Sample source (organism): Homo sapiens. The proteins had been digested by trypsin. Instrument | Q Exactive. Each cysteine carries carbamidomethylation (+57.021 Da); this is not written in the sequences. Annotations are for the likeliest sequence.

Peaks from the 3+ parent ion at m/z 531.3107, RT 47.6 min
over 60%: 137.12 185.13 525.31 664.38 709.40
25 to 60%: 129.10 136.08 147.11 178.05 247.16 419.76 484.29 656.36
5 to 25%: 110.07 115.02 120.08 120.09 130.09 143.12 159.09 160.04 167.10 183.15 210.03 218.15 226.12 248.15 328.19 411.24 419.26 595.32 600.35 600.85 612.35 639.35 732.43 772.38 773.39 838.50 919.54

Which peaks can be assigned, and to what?
185.13 is y1 +R(+10), 484.29 is y3 +WI, 612.35 is y4 +Q, 709.40 is y5 +P, 919.54 is y7 +PI, 600.35 is y9(2+) +NR(+10), 664.38 is y10(2+) +Q, 732.43 is y11(2+) +K(+8), 595.32 is y4-NH3, 247.16 is b2-H2O, 248.15 is b2-NH3, 656.36 is b5-NH3, 328.19 is b5-H2O(2+), 639.35 is b10-NH3(2+), 525.31 is precursor-H2O(3+), 226.12 is int(PQ), 159.09 is imm(W), 600.85 is y9(2+)+i

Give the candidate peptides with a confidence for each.
1) QK(+8)QNR(+10)PIPQWIR(+10) (99%)

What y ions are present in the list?
y1, y3, y4, y5, y7, y9, y10 and y11.

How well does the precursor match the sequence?
The calculated m/z equals 531.3106; accordingly, the error equals +0.1 ppm.

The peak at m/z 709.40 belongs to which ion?
m/z 709.40 is due to y5, that is, the last 5 residues (PQWIR), charge 1+.